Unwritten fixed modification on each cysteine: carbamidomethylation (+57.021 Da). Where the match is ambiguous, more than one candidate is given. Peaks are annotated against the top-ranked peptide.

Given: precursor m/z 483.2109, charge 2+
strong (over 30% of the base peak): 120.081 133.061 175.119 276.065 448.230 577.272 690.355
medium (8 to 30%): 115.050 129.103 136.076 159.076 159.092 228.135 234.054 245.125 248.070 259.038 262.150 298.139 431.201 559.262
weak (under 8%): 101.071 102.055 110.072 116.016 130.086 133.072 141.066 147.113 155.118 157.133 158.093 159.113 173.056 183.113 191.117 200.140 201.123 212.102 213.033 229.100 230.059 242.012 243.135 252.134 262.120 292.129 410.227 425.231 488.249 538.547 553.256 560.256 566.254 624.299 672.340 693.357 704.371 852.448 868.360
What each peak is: 175.12 [y1+]; 262.15 [y2+]; 448.23 [y3+]; 577.27 [y4+]; 690.36 [y5+]; 276.07 [b2+]; 158.09 [y1-NH3+]; 245.13 [y2-NH3+]; 431.20 [y3-NH3+]; 559.26 [y4-H2O+]; 672.34 [y5-H2O+]; 248.07 [a2+]; 243.14 [int. LE]; 102.06 [immonium E]; 159.09 [immonium W]
Possible sequences:
#1 DCLEWSR: 0.99
Chemical formula: C40H60N12O14S | Monoisotopic mass: 964.4073 Da | Mass error: -0.0 ppm | Intensity explained: 55% | Bond coverage: 5 of 6 | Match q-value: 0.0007

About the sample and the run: Proteolytic enzyme: trypsin. Instrument: Q Exactive.